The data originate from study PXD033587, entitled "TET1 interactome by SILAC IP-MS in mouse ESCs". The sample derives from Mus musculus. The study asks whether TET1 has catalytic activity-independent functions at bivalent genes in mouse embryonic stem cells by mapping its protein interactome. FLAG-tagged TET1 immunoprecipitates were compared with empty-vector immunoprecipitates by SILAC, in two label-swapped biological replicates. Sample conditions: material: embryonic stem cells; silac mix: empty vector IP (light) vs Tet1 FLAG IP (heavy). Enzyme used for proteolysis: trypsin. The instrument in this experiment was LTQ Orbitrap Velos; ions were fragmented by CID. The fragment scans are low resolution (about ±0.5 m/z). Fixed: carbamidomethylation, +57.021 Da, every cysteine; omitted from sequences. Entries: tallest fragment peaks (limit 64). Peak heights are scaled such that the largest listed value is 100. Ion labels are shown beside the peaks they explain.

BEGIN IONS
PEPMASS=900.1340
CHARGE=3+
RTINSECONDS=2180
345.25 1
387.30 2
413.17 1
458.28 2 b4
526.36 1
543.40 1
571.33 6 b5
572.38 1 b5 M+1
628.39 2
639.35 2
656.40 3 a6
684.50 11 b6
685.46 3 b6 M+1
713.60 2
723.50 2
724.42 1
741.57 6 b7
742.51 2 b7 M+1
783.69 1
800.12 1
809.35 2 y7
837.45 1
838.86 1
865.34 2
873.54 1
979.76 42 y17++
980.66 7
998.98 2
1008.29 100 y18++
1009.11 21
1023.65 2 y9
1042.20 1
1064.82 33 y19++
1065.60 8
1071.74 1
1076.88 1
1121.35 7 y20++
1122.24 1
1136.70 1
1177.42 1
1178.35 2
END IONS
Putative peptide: ALCLLLGPDFFTDVITIETADHAR[Label:13C(6)15N(4)] (90%)
Mass error: +3.3 ppm; Explained intensity: 76%; Cleavages seen: 6 of 23; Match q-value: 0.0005; From protein: Major vault protein (Mvp, Q9EQK5); Location: 513-536; Organism: Mus musculus; Precursor neutral mass: 2697.380 Da